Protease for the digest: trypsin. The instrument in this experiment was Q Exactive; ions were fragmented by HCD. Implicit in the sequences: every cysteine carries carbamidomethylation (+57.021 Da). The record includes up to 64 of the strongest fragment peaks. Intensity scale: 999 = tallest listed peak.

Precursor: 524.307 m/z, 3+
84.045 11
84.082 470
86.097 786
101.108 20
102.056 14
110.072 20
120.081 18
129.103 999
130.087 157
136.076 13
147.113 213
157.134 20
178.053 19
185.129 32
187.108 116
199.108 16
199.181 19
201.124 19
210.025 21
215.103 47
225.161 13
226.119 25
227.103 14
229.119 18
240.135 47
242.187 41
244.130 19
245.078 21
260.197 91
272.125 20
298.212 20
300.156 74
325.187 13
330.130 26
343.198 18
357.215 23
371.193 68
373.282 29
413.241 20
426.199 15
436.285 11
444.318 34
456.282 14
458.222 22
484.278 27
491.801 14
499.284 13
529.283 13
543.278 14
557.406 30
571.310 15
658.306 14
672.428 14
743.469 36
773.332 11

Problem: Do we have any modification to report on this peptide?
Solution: No modifications to list.

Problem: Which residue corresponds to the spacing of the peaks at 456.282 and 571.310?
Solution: Here the gap is 115.028, a match for aspartate (D) with its residue mass of 115.027.

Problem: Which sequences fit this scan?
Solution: IKDVDEKADIALIK [99%]

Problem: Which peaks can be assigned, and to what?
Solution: 84.045 = imm. E-H2O, 84.082 = imm. K-NH3, 86.097 = imm. L/I, 101.108 = imm. K, 102.056 = imm. E, 129.103 = y_1-H2O, 130.087 = y_1-NH3, 147.113 = y_1, 225.161 = b_2-NH3, 242.187 = b_2, 260.197 = y_2, 298.212 = internal-IAL, 300.156 = internal-ADI, 330.130 = internal-DVD, 343.198 = internal-KDV, 357.215 = b_3, 371.193 = internal-ADIA, 373.282 = y_3, 413.241 = internal-DIAL, 436.285 = y_8(2+), 444.318 = y_4, 456.282 = b_4, 458.222 = internal-KDVD, 491.801 = y_9-H2O(2+), 557.406 = y_5, 571.310 = b_5, 672.428 = y_6, 743.469 = y_7

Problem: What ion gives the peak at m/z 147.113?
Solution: m/z 147.113 is labelled y_1, which refers to the last residue (K), charge 1+.